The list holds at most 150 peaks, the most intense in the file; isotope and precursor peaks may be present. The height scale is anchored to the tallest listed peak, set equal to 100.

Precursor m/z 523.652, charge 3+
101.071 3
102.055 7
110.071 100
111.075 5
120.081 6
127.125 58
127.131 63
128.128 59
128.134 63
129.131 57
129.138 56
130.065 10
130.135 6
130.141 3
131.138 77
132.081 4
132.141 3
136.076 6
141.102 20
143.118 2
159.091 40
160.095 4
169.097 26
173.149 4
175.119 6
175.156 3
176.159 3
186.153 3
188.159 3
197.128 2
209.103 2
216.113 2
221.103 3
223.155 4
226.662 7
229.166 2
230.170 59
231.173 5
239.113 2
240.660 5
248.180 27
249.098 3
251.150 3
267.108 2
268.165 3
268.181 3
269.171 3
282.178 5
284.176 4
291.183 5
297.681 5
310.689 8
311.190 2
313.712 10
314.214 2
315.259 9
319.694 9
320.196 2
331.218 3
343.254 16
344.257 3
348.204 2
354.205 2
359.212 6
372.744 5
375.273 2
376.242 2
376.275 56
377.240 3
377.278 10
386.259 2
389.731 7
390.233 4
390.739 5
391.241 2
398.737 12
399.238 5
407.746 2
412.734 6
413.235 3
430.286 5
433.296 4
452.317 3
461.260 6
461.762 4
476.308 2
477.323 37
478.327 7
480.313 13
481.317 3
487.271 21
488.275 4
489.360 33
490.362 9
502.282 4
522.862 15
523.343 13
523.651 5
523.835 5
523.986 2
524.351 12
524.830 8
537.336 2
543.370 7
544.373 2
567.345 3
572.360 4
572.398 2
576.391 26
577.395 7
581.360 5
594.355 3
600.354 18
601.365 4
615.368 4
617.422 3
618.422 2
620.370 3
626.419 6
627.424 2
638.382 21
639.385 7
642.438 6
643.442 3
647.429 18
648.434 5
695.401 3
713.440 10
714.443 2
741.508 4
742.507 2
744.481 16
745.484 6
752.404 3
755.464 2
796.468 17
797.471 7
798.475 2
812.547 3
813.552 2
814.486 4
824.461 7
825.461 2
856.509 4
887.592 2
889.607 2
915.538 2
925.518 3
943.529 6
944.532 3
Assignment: [+229.1629]-EQLLTEHLK[+229.1629], probability 0.99
Mods: a TMT 6/10/11-plex tag on the N-terminus and a TMT 6/10/11-plex tag on K9; Formula: C65[13C]8H123N15[15N]2O20; Calculated mass: 1567.9339 Da; Cleavages seen: 8 of 8; From protein: Ro60, Y RNA binding protein (RO60, I3KQJ2); Residues: 253-261; Taxon: Oreochromis niloticus; Order not shown by the fragments: none
Identified fragments: 101.071 Imm-Q; 102.055 Imm-E; 110.071 Imm-H; 111.075 Imm-H 13C; 127.125 tag reporter; 127.131 tag reporter; 128.128 tag reporter; 128.134 tag reporter; 129.131 tag reporter; 129.138 tag reporter; 130.135 tag reporter; 130.141 tag reporter; 131.138 tag reporter; 132.141 tag reporter 13C; 230.170 tag ion; 231.173 tag ion 13C; 313.712 y3(2+); 314.214 y3(2+) 13C; 331.218 a1; 359.212 b1; 376.275 y1; 377.278 y1 13C; 487.271 b2; 488.275 b2 13C; 489.360 y2; 490.362 y2 13C; 523.651 p(3+); 523.986 p(3+) 13C; 572.360 a3; 600.354 b3; 626.419 y3; 627.424 y3 13C; 713.440 b4; 714.443 b4 13C; 755.464 y4; 814.486 b5; 856.509 y5; 915.538 a6; 925.518 b6-H2O; 943.529 b6; 944.532 b6 13C
Looks chimeric with: [+229.1629]-LHTGWPAVTK[+229.1629] (3+), giving 477.323 y2; 480.313 b2; 576.391 y3; 581.360 b3; 638.382 b4; 647.429 y4; 744.481 y5; 824.461 b5

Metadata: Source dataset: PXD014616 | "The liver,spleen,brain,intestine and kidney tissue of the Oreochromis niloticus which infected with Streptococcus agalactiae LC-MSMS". The sample was taken from Oreochromis niloticus niloticus. The proteins were cleaved with trypsin. The instrument was Q Exactive, and the fragmentation method was HCD.